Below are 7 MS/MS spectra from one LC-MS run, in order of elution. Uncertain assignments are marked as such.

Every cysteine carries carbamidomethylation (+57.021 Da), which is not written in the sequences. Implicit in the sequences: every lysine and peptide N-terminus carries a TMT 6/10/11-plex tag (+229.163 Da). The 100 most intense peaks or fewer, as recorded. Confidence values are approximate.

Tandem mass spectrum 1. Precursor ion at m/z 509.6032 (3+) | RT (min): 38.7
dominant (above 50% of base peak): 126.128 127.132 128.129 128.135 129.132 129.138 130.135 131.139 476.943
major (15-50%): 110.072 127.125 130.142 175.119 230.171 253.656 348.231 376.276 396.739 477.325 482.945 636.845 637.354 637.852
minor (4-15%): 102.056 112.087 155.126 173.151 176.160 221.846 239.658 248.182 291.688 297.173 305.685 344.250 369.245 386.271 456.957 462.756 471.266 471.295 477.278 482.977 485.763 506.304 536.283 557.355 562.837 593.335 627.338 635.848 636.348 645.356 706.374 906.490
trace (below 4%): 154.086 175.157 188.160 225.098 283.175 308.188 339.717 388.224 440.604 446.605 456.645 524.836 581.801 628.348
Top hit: RHSLS[Phospho]CTK (confidence 99%)
Interpreted peaks:
376.276 y1 +K
477.325 y2 +T
637.354 y3 +C
386.271 b1 +R
305.685 b3²⁺ +HS
706.374 y4-H3PO4
906.490 y6-H3PO4
506.304 b2-NH3
253.656 b2-NH3²⁺
593.335 b3-NH3
297.173 b3-NH3²⁺
396.739 b5-H3PO4²⁺
476.943 parent-H3PO4³⁺
225.098 internal-HS
110.072 H immonium
112.087 R-NH3 immonium
230.171 cleaved tag
126.128 reporter
127.125 reporter
127.132 reporter
128.129 reporter
128.135 reporter
129.132 reporter
129.138 reporter
130.135 reporter
130.142 reporter
131.139 reporter
477.278 parent-H3PO4³⁺ isotope

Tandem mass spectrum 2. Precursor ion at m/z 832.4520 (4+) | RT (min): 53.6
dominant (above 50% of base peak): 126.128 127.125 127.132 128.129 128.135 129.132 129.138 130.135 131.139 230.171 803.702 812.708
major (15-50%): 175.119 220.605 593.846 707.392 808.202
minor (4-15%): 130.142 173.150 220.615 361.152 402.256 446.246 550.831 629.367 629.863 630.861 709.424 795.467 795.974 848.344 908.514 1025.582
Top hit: SEKPAQSASS[Phospho]PEATSGSAGPVEKK (confidence 80%); or SEKPAQSAS[Phospho]SPEATSGSAGPVEKK (confidence 5%)
The doubt is over which residue is modified.
Interpreted peaks (first sequence):
709.424 y10²⁺
795.467 y12²⁺ +AT
908.514 y14²⁺ +PE
446.246 b2 +SE
402.256 b3²⁺ +K
593.846 b7²⁺
629.367 b8²⁺ +A
707.392 b10-H3PO4²⁺
230.171 cleaved tag
126.128 reporter
127.125 reporter
127.132 reporter
128.129 reporter
128.135 reporter
129.132 reporter
129.138 reporter
130.135 reporter
130.142 reporter
131.139 reporter
629.863 b8²⁺ isotope
795.974 y12²⁺ isotope

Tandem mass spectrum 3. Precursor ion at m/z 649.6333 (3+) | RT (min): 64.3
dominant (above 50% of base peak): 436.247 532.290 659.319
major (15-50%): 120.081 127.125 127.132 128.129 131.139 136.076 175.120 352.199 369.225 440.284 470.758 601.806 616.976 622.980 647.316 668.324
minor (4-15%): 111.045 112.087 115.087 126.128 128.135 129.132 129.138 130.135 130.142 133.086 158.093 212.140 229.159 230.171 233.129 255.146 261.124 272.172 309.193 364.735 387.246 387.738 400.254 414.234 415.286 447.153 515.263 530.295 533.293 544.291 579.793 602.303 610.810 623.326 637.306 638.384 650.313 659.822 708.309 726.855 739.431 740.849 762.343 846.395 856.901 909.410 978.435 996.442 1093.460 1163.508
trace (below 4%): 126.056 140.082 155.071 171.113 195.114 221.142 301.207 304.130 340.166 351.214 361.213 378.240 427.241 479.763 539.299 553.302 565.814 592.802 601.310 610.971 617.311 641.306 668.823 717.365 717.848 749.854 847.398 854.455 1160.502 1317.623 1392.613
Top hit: ARPTTDS[Phospho]FDDYPPR (confidence 90%); or ARPT[Phospho]TDSFDDYPPR (confidence 5%)
The doubt is over which residue is modified.
Interpreted peaks (first sequence):
175.120 y1 +R
272.172 y2 +P
369.225 y3 +P
532.290 y4 +Y
647.316 y5 +D
762.343 y6 +D
909.410 y7 +F
301.207 b1 +A
229.159 b2²⁺ +R
436.247 b6²⁺
708.309 b10²⁺
158.093 y1-NH3
255.146 y2-NH3
351.214 y3-H2O
352.199 y3-NH3
515.263 y4-NH3
978.435 y8-H3PO4
1093.460 y9-H3PO4
1392.613 y12-H3PO4
440.284 b2-NH3
638.384 b4-NH3
739.431 b5-NH3
854.455 b6-NH3
427.241 b6-H2O²⁺
470.758 b7-H3PO4²⁺
544.291 b8-H3PO4²⁺
601.806 b9-H3PO4²⁺
1317.623 b10-H3PO4
659.319 b10-H3PO4²⁺
740.849 b11-H3PO4²⁺
616.976 parent-H3PO4³⁺
195.114 internal-PP
233.129 internal-YP-CO
261.124 internal-YP
112.087 R-NH3 immonium
120.081 F immonium
136.076 Y immonium
230.171 cleaved tag
126.128 reporter
127.125 reporter
127.132 reporter
128.129 reporter
128.135 reporter
129.132 reporter
129.138 reporter
130.135 reporter
130.142 reporter
131.139 reporter
533.293 y4 isotope
602.303 b9-H3PO4²⁺ isotope
617.311 parent-H3PO4³⁺ isotope
659.822 b10-H3PO4²⁺ isotope

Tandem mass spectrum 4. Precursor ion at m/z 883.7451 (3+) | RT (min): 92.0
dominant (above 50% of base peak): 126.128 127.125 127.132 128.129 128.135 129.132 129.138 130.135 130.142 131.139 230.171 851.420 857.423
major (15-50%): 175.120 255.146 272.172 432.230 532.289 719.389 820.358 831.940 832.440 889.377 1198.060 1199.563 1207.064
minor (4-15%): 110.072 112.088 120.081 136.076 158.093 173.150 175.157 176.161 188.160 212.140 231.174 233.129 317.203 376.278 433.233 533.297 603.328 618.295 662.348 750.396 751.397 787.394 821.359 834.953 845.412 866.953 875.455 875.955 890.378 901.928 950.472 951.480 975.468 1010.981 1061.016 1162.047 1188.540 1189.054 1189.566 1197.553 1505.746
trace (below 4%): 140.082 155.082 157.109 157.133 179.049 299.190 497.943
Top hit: SDGESDS[Phospho]PEKEAEFAPYPR (confidence 90%); or SDGES[Phospho]DSPEKEAEFAPYPR (confidence 10%)
The doubt is over which residue is modified.
Interpreted peaks (first sequence):
175.120 y1 +R
272.172 y2 +P
532.289 y4 +PY
603.328 y5 +A
750.396 y6 +F
950.472 y8 +AE
831.940 y12²⁺
317.203 b1 +S
432.230 b2 +D
618.295 b4 +GE
820.358 b6 +SD
157.109 y1-H2O
158.093 y1-NH3
255.146 y2-NH3
889.377 b7-H3PO4
112.088 R-NH3 immonium
120.081 F immonium
136.076 Y immonium
230.171 cleaved tag
126.128 reporter
127.125 reporter
127.132 reporter
128.129 reporter
128.135 reporter
129.132 reporter
129.138 reporter
130.135 reporter
130.142 reporter
131.139 reporter
231.174 cleaved tag isotope
433.233 b2 isotope
533.297 y4 isotope
751.397 y6 isotope
821.359 b6 isotope
832.440 y12²⁺ isotope
890.378 b7-H3PO4 isotope

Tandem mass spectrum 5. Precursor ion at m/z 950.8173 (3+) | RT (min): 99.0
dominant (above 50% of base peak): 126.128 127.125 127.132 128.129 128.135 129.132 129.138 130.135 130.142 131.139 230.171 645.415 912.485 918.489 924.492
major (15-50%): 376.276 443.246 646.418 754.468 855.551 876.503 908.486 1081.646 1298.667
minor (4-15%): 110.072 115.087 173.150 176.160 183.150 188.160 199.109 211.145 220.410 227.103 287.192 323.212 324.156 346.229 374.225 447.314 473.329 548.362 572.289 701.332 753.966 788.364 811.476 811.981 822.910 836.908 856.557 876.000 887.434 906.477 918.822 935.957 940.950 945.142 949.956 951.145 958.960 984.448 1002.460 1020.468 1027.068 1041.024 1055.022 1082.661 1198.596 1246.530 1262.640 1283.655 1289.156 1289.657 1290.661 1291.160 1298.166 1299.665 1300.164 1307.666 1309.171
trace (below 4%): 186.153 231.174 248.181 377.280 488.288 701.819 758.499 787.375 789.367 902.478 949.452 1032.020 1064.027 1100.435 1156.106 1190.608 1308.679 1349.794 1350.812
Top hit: GSS[Phospho]EESVDEDRGLVPEPLPTAK (confidence 75%); or GSSEES[Phospho]VDEDRGLVPEPLPTAK (confidence 20%)
The doubt is over which residue is modified.
Interpreted peaks (first sequence):
376.276 y1 +K
447.314 y2 +A
548.362 y3 +T
645.415 y4 +P
323.212 y4²⁺
758.499 y5 +L
855.551 y6 +P
1081.646 y8 +PE
1350.812 y11 +GLV
753.966 y12²⁺ +R
811.476 y13²⁺ +D
876.000 y14²⁺ +E
287.192 b1 +G
374.225 b2 +S
1100.435 b8
443.246 b3-H3PO4
572.289 b4-H3PO4
701.332 b5-H3PO4
788.364 b6-H3PO4
887.434 b7-H3PO4
1002.460 b8-H3PO4
1246.530 b10-H3PO4
701.819 b11-H3PO4²⁺
346.229 a2
945.142 parent-NH3³⁺
324.156 internal-PEP
230.171 cleaved tag
126.128 reporter
127.125 reporter
127.132 reporter
128.129 reporter
128.135 reporter
129.132 reporter
129.138 reporter
130.135 reporter
130.142 reporter
131.139 reporter
231.174 cleaved tag isotope
377.280 y1 isotope
646.418 y4 isotope
754.468 y12²⁺ isotope
789.367 b6-H3PO4 isotope
811.981 y13²⁺ isotope
856.557 y6 isotope

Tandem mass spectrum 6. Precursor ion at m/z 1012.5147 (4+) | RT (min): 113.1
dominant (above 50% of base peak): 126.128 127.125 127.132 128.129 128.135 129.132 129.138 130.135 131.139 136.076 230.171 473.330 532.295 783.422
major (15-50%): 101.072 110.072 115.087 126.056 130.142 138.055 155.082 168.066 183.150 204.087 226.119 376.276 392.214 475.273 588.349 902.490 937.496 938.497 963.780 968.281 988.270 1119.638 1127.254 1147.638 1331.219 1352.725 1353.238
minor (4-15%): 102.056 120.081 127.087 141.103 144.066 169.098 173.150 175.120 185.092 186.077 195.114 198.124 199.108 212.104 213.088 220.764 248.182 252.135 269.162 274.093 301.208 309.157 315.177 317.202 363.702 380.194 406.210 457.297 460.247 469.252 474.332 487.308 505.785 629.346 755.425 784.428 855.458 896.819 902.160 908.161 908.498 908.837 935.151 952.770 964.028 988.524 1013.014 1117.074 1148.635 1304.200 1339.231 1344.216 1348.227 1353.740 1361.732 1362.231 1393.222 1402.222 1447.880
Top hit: STGGPPGPGPLPGPQGLSSSSGS[Phospho]RELLGAELRTS[Phospho]PK (confidence 15%); or STGGPPGPGPLPGPQGLS[Phospho]SSSGSRELLGAELRTS[Phospho]PK (confidence 15%); or STGGPPGPGPLPGPQGLSSS[Phospho]SGSRELLGAELRTS[Phospho]PK (confidence 15%); or STGGPPGPGPLPGPQGLSSSS[Phospho]GSRELLGAELRTS[Phospho]PK (confidence 15%); or another sequence or form (confidence 40%)
The doubt is over which residue is modified.
Interpreted peaks (first sequence):
376.276 y1 +K
473.330 y2 +P
505.785 y6²⁺
317.202 b1 +S
475.273 b3 +TG
532.295 b4 +G
629.346 b5 +P
783.422 b7 +PG
937.496 b9 +PG
1147.638 b11 +PL
755.425 a7
1119.638 a11
212.104 internal-GGP
252.135 internal-GPP
309.157 internal-GGPP
380.194 internal-PGPQ
406.210 internal-PPGPG
101.072 Q immonium
102.056 E immonium
230.171 cleaved tag
126.128 reporter
127.125 reporter
127.132 reporter
128.129 reporter
128.135 reporter
129.132 reporter
129.138 reporter
130.135 reporter
130.142 reporter
131.139 reporter
474.332 y2 isotope
784.428 b7 isotope
938.497 b9 isotope
1148.635 b11 isotope

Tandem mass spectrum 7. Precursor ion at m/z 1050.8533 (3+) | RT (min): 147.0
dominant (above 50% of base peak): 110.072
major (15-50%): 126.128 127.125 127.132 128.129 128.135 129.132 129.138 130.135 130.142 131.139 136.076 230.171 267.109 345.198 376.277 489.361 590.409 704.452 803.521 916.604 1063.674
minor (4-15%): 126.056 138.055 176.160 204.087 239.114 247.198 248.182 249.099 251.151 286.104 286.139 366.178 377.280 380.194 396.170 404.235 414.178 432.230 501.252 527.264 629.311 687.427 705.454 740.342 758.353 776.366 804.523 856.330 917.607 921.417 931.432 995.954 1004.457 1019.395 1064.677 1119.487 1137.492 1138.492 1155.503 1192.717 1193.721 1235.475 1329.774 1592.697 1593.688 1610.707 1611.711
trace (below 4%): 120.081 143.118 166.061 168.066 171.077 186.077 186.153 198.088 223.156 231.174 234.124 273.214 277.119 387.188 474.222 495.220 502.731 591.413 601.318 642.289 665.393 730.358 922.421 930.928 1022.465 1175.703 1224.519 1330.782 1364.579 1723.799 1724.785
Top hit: DSS[Phospho]QEYTDSTGIDLHEFLVNTLK (confidence 95%)
Interpreted peaks:
376.277 y1 +K
489.361 y2 +L
590.409 y3 +T
704.452 y4 +N
803.521 y5 +V
916.604 y6 +L
1063.674 y7 +F
1192.717 y8 +E
1329.774 y9 +H
665.393 y9²⁺
345.198 b1 +D
432.230 b2 +S
856.330 b5 +S[Phospho]QE
1019.395 b6 +Y
1235.475 b8 +TD
687.427 y4-NH3
501.252 b3-H3PO4
629.311 b4-H3PO4
758.353 b5-H3PO4
921.417 b6-H3PO4
1022.465 b7-H3PO4
1137.492 b8-H3PO4
1224.519 b9-H3PO4
1610.707 b13-H3PO4
1723.799 b14-H3PO4
930.928 b15-H3PO4²⁺
404.235 a2
223.156 internal-LH-CO
239.114 internal-HE-CO
249.099 internal-HE-H2O
251.151 internal-LH
267.109 internal-HE
277.119 internal-EF
286.139 internal-GID
366.178 internal-DLH
380.194 internal-LHE
387.188 internal-TGID
396.170 internal-HEF-H2O
414.178 internal-HEF
495.220 internal-DLHE
527.264 internal-LHEF
110.072 H immonium
120.081 F immonium
136.076 Y immonium
230.171 cleaved tag
126.128 reporter
127.125 reporter
127.132 reporter
128.129 reporter
128.135 reporter
129.132 reporter
129.138 reporter
130.135 reporter
130.142 reporter
131.139 reporter
231.174 cleaved tag isotope
377.280 y1 isotope
591.413 y3 isotope
705.454 y4 isotope
804.523 y5 isotope
917.607 y6 isotope
922.421 b6-H3PO4 isotope
931.432 b15-H3PO4²⁺ isotope
1064.677 y7 isotope
1138.492 b8-H3PO4 isotope
1193.721 y8 isotope
1330.782 y9 isotope
1611.711 b13-H3PO4 isotope

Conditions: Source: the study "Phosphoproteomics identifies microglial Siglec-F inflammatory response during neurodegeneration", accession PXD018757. The sample was obtained from Mus musculus. Experimental condition: method: TMT labelled, phosphopeptide enrichment, LC-MS/MS. The peptides result from digestion with trypsin. The fragmentation method was HCD.